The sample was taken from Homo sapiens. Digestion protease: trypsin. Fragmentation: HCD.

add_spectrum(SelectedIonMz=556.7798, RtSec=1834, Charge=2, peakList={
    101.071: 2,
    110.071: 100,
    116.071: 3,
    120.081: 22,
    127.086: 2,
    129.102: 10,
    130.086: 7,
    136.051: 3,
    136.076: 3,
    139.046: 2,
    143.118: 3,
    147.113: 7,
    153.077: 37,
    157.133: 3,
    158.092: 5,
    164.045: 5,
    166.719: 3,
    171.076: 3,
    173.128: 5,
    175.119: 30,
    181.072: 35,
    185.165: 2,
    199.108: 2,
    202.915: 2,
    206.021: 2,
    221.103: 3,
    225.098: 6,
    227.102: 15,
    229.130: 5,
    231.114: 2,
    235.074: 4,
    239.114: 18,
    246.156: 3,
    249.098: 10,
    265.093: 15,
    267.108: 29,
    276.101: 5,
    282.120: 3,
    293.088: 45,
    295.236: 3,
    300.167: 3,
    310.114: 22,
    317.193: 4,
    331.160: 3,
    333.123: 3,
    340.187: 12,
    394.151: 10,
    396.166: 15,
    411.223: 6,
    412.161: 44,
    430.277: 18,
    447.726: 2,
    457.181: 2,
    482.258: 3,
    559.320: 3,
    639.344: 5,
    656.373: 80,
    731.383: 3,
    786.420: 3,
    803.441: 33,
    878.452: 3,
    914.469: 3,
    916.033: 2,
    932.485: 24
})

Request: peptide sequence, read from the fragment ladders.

The neutral mass of the precursor (m/z 556.7798, 2+) is 1111.545 Da.

The y ions, taken from the C-terminus, build up from water plus a proton (19.018):
y1 175.119: +156.101 = R
y2 246.156: +71.037 = A
y3 317.193: +71.037 = A
y4 430.277: +113.084 = L/I
y5 559.320: +129.043 = E
y6 656.373: +97.053 = P
y7 803.441: +147.068 = F
y8 932.485: +129.044 = E
Subtract the last y ion from the whole peptide (MH+): 180.07 = H with the terminal +43.01

Beginning at a proton (1.007), read the b ions from the N-terminus:
b1 181.072: +180.065 = H with the terminal +43.01
b2 310.114: +129.042 = E
b3 457.181: +147.067 = F

We match the spectrum to [+43.0058]-HEFPELAAR, calculated mass 1111.541 Da. The mass differences alone cannot distinguish L from I.

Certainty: secure
Peak labels: 110.071 [Imm-H], 120.081 [Imm-F], 153.077 [a1], 158.092 [y1-NH3], 175.119 [y1], 181.072 [b1], 199.108 [internal PE-CO], 227.102 [internal PE], 229.130 [y2-NH3], 246.156 [y2], 282.120 [a2], 300.167 [y3-NH3], 310.114 [b2], 317.193 [y3], 340.187 [internal PEL], 411.223 [internal PELA], 430.277 [y4], 457.181 [b3], 482.258 [internal PELAA], 559.320 [y5], 639.344 [y6-NH3], 656.373 [y6], 786.420 [y7-NH3], 803.441 [y7], 914.469 [y8-H2O], 932.485 [y8]